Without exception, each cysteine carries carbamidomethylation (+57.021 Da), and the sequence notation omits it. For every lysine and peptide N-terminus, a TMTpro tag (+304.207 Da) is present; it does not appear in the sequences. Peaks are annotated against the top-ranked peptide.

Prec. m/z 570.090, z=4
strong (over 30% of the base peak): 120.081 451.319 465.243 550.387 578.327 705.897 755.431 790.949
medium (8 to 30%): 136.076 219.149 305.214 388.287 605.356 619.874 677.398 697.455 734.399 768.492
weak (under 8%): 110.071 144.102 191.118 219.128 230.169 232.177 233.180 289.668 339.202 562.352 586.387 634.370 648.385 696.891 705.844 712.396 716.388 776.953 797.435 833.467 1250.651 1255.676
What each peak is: y1 451.319; y2 550.387; y3 697.455; y4 768.492; b1 465.243; b2 578.327; b3 677.398; b5++ 619.874; b6++ 648.385; b7++ 705.897; b8++ 755.431; b9++ 790.949; b7-H2O++ 696.891; int. EK 562.352; int. KGD 605.356; int. EKGD 734.399; immonium F 120.081; tag ion 305.214
Possible peptides: {"CLVEKGDVAFVK": "99%"}
Mods: only the fixed ones | Molecular formula: C85[13C]21H176N18[15N]6O27S | Backbone bonds with an ion: 10 of 11 | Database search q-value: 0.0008 | Stretches of unproven order: E4-K5

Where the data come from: The origin of the sample is Homo sapiens. For digestion, trypsin was used. Note that the data were acquired on Orbitrap Exploris 480 with HCD fragmentation.